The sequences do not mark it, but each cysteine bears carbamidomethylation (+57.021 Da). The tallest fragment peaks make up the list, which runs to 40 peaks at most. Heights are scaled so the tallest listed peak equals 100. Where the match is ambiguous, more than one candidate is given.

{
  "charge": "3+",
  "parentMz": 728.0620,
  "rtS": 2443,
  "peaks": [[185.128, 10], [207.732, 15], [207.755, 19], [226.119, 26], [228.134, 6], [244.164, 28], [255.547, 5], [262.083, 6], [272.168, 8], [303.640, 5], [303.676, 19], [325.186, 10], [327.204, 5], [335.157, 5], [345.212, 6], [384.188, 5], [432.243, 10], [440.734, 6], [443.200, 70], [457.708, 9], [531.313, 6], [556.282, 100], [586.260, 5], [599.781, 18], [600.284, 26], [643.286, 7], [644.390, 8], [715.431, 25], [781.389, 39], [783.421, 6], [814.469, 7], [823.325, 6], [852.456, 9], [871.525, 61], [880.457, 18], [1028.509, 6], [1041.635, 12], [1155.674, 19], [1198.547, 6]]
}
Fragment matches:
  244.164 y2
  345.212 y3
  432.243 y4
  531.313 y5
  644.390 y6
  715.431 y7
  871.525 y9
  1041.635 y11
  1155.674 y12
  443.200 b4
  556.282 b5
  781.389 b7
  880.457 b8
  440.734 b8++
  1198.547 b11
  599.781 b11++
  327.204 y3-H2O
  185.128 int. AI
  226.119 int. PQ
  228.134 int. QV
  262.083 int. M[Oxidation]N
  325.186 int. PQV
  586.260 int. PQVM[Oxidation]N
  643.286 int. PQVM[Oxidation]NG
  600.284 b11++ M+1
Best match: GRNDIPQVM[Oxidation]NGLGVAIVSTPK [99%]
Modifications: oxidation on M9; Elemental formula: C93H160N28O30S; Mass error: +3.0 ppm; Explained intensity: 81%; Measured neutral mass: 2181.164 Da

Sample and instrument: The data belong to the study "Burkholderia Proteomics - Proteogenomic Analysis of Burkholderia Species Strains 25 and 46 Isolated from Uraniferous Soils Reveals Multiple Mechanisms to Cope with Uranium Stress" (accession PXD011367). The sample originates from Burkholderia sp. H5.7(2011). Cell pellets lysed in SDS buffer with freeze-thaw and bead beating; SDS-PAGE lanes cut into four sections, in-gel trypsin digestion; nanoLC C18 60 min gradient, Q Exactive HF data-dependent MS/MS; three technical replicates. Sample conditions: strain: SRS-46; genome: SAMN08567954; material: cells; treatment: untreated (no uranium); dose: 0 µM uranium; time: 1 day; medium: 4 M medium with 0.04% yeast extract. Proteins were subjected to digestion with trypsin.